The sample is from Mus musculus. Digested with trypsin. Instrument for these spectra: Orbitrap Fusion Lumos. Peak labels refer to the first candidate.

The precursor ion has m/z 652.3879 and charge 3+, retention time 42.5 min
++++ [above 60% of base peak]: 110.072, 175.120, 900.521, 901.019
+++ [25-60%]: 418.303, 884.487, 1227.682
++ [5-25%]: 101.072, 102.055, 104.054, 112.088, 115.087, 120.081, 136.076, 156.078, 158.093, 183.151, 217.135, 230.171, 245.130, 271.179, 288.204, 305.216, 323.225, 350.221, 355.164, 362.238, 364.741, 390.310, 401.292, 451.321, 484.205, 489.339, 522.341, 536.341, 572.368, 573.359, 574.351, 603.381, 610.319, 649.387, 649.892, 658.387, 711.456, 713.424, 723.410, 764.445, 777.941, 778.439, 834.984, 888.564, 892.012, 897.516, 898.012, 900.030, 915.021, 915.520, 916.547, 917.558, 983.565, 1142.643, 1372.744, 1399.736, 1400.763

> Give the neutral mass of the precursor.
The calculation (m/z − 1.00728) × 3 returns 1954.142 Da.

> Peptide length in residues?
Residue count: 14.

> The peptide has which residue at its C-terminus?
Arginine [R].

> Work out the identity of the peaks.
y1 = 175.120, y2 = 288.204, y3 = 401.292, y5 = 658.387, y7 = 884.487, y8 = 983.565, y10 = 1227.682, b1 = 362.238, b3 = 572.368, b4^2 = 364.741, b7^2 = 536.341, b9^2 = 649.387, b10^2 = 713.424, b11^2 = 777.941, y1-NH3 = 158.093, y2-NH3 = 271.179, b4-NH3 = 711.456, internal-PEQ = 355.164, internal-PEQE = 484.205, immonium Q = 101.072, immonium E = 102.055, immonium R-NH3 = 112.088, immonium F = 120.081, intact tag = 305.216, b9^2 iso1 = 649.892, b11^2 iso1 = 778.439

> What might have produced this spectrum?
[TMTpro]-GPLRPFVPEQELLR
Conf.: confident

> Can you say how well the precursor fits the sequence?
Theoretical m/z 652.3848; mass error +4.8 ppm.